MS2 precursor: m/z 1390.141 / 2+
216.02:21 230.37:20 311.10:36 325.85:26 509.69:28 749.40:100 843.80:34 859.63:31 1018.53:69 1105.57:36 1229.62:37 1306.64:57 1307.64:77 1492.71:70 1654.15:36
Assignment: M[+15.9949]YIANATGC[+57.0215]SSIWGGSSPATPYTVNR picked at isotope +2
ID confidence: 55%
Alternatives: something else 45%
Annotation: 311.10 = b2; 749.40 = y6; 1018.53 = y9; 1105.57 = y10; 1306.64 = y13; 1307.64 = y13 iso1; 1492.71 = y14

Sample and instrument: Species in the dataset: Anaerostipes caccae and Pseudoramibacter alactolyticus. The protease used was trypsin. Acquisition details: instrument Q Exactive, fragmentation HCD.